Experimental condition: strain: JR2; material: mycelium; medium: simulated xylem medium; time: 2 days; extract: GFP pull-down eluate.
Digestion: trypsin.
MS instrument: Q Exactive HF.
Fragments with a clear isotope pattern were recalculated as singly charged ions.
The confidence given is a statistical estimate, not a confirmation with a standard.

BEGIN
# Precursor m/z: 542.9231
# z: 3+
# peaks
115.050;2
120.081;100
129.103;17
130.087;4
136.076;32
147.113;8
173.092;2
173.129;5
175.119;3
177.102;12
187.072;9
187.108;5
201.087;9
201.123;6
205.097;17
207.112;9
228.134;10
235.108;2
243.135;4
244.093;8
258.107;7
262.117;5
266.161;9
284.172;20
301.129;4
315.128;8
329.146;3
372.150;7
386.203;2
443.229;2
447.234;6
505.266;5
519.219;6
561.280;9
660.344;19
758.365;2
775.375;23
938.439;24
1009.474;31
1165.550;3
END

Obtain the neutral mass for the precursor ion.
It comes to 1625.747 Da, via (m/z − 1.00728) × 3.

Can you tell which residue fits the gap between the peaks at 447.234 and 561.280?
The observed gap, 114.046, agrees with the residue mass of asparagine (N), 114.043.

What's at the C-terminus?
K, lysine.

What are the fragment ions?
147.113: y1 +K | 284.172: y2 +H | 447.234: y3 +Y | 561.280: y4 +N | 660.344: y5 +V | 775.375: y6 +D | 938.439: y7 +Y | 1009.474: y8 +A | 1165.550: y10 +GV | 205.097: b2 +FG | 262.117: b3 +G | 519.219: b6 +EAG | 129.103: y1-H2O | 130.087: y1-NH3 | 266.161: y2-H2O | 177.102: a2 | 115.050: internal-GG | 173.092: internal-EA-CO | 187.072: internal-GE | 201.087: internal-EA | 207.112: internal-AY-CO | 228.134: internal-AGV | 235.108: internal-AY | 244.093: internal-GGE | 258.107: internal-GEA | 301.129: internal-YH | 315.128: internal-GGEA | 329.146: internal-DVN | 120.081: imm F | 136.076: imm Y

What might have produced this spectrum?
FGGEAGVAYDVNYHK
Assignment confidence: 99%

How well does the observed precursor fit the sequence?
Calc. m/z 542.9231, error 0.0 ppm.

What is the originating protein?
Peptide hydrolase (BJF96_g2107, A0A2J8CBT3), residues 409 to 423.

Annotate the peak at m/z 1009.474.
For m/z 1009.474, the assignment is y8: the last 8 residues (AYDVNYHK), charge 1+.

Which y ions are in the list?
y1, y2, y3, y4, y5, y6, y7, y8 and y10.